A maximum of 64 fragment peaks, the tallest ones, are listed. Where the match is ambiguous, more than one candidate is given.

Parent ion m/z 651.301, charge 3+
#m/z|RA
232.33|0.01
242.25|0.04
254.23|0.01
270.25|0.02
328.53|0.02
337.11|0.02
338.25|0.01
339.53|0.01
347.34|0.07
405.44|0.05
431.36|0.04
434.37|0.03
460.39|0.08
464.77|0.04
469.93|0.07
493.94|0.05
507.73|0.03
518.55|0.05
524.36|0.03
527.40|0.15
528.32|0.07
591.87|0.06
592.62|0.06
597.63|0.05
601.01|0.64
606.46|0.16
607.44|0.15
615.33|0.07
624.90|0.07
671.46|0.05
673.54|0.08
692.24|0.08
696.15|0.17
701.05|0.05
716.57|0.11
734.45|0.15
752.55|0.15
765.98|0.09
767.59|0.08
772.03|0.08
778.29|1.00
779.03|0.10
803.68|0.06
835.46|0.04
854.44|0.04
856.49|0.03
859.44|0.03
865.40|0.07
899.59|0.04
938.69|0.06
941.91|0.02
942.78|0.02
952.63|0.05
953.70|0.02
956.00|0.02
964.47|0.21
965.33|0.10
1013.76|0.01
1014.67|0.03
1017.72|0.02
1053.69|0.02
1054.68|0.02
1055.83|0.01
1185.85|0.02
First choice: FSESTTVFTGQC[Carbamidomethyl]FID[Carbamidomethyl]R
P(correct): 70%
Not ruled out: something else 30%
Neutral mass: 1950.881 Da
Explained peaks: y9++ (601.01), b7+ (752.55), y4+ (607.44), b7-H2O+ (734.45), y8++ (527.40), y11-H2O++ (692.24), b12++ (673.54), y3+ (460.39), y5+ (767.59), y2+ (347.34), b14++ (803.68), y11++ (701.05), y7+ (952.63), b8+ (899.59), y14++ (859.44), a5+ (524.36), y8+ (1053.69), y7+ M+1 (953.70)

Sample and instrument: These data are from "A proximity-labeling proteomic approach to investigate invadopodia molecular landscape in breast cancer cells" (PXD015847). organism=Homo sapiens. The proteins had been digested by trypsin. Mass spectrometer: LTQ Orbitrap Velos. Fragment m/z values are accurate only to about 0.5.